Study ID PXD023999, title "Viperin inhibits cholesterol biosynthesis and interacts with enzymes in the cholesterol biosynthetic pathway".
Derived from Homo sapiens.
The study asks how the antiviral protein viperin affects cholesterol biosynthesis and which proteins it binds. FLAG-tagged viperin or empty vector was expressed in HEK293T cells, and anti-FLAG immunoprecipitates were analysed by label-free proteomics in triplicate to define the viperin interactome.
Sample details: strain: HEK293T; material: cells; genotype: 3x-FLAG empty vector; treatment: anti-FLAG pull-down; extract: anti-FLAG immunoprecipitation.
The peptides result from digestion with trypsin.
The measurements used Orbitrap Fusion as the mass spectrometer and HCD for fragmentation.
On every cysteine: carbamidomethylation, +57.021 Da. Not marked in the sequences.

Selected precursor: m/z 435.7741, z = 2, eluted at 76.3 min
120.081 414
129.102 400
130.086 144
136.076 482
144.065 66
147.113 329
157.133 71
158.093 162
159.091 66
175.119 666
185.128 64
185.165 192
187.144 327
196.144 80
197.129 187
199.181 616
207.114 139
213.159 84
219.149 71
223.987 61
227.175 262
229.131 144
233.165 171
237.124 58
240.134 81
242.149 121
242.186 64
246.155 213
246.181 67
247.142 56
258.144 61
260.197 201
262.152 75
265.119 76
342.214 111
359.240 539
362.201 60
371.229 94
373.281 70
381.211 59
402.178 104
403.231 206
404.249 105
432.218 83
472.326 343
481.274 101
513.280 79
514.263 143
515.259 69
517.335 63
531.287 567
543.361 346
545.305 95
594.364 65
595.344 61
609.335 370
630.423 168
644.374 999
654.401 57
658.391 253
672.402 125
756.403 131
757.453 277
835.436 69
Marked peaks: y(1) +R at 175.119, y(3) +VE at 403.231, y(4) +Q at 531.287, y(5) +I at 644.374, y(6) +L at 757.453, b(2) +LL at 227.175, y(1)-NH3 at 158.093, y(4)-H2O at 513.280, y(4)-NH3 at 514.263, a(2) at 199.181
Best candidate: LLIQVER
Estimated confidence: 98%
Formula: C39H71N11O11; Error: +0.2 ppm; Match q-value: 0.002; Source protein: Intermembrane lipid transfer protein VPS13A (VPS13A, Q96RL7); Location: 2355-2361; Organism: Homo sapiens; Neutral mass: 869.534 Da